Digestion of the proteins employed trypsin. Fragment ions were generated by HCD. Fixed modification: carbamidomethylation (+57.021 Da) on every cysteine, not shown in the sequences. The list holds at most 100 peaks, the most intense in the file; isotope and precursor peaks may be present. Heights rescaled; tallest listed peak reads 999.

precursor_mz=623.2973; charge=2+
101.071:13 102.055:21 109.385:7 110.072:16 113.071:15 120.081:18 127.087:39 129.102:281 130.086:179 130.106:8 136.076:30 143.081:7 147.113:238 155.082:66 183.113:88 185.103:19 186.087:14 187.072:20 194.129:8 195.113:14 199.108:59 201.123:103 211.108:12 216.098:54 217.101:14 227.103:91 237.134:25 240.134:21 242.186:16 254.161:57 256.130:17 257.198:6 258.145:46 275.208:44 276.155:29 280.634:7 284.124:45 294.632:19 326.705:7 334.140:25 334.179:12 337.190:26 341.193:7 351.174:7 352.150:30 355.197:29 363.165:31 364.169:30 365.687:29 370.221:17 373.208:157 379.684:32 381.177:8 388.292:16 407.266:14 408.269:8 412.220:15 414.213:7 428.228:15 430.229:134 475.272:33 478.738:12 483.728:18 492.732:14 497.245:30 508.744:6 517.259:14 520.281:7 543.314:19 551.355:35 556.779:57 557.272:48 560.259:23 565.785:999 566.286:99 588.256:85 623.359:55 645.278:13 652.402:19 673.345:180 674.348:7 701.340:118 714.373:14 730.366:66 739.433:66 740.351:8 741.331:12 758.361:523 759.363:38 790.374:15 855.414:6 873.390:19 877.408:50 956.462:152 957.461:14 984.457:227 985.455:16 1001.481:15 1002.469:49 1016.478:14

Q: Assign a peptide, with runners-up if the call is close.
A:
#1 DPRSSCLGPEK [99%]

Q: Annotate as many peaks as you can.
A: 102.055 (imm E), 129.102 (y1-H2O), 130.086 (y1-NH3), 130.106 (y1-H2O iso1), 147.113 (y1), 258.145 (y2-H2O), 276.155 (y2), 284.124 (GPE internal), 341.193 (a3), 351.174 (b3-H2O), 355.197 (y3-H2O), 373.208 (y3), 412.220 (y4-H2O), 428.228 (PRSS internal), 430.229 (y4), 508.744 (y9-NH3(2+)), 517.259 (y9(2+)), 543.314 (y5), 556.779 (y10-H2O(2+)), 557.272 (y10-NH3(2+)), 565.785 (y10(2+)), 566.286 (y10(2+) iso1), 588.256 (PRSSC internal), 701.340 (PRSSCL internal), 790.374 (y7), 873.390 (b8), 877.408 (y8), 1016.478 (y9-NH3)

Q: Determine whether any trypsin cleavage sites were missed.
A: After R3; 1 in total.

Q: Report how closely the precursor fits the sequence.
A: With a calculated m/z of 623.2982, the error comes to -1.5 ppm.

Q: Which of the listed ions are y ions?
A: y1, y2, y3, y4, y5, y7, y8, y9 and y10.

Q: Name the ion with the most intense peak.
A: m/z: 565.785 | Ion: y10(2+) | Description: the last 10 residues (PRSSCLGPEK), charge 2+